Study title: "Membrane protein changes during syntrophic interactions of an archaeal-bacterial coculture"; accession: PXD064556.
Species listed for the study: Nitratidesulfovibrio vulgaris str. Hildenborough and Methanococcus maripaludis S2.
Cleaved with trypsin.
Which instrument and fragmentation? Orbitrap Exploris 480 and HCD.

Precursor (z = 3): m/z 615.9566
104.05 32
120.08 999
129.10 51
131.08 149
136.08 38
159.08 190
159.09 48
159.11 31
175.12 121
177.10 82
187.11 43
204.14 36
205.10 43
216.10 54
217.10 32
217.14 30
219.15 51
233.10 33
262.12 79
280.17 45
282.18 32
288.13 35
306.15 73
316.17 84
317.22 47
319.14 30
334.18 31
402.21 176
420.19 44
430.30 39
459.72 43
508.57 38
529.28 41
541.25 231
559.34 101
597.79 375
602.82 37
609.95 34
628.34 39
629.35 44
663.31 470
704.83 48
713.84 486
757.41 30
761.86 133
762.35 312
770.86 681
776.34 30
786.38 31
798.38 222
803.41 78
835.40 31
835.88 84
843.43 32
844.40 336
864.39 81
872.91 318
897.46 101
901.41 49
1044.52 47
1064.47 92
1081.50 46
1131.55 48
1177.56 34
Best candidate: TGFNTMIYDEDEVRR
ID confidence: 99%
PTMs: none
Backbone bonds with an ion: 12 of 14
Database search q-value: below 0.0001
From protein: 3-isopropylmalate dehydrogenase (leuB, Q726X1)
Protein positions: 157-171
Assignments:
104.05: immonium M
120.08: immonium F
131.08: a2+
136.08: immonium Y
159.08: b2+
175.12: y1+
177.10: internal GF-CO
205.10: internal GF
216.10: internal NT
233.10: internal TM
262.12: internal FN
280.17: y4++
288.13: b3-H2O+
306.15: b3+
319.14: internal GFN
402.21: y6++
420.19: b4+
430.30: y3+
459.72: y7++
541.25: y8++
559.34: y4+
597.79: y9++
609.95: parent-H2O+++
663.31: y10++
704.83: y11-H2O++
713.84: y11++
761.86: y12-H2O++
762.35: y12-NH3++
770.86: y12++
786.38: y6-NH3+
803.41: y6+
835.88: y13-NH3++
844.40: y13++
864.39: y14-NH3++
872.91: y14++
901.41: y7-NH3+
1064.47: y8-NH3+
1081.50: y8+
1177.56: y9-NH3+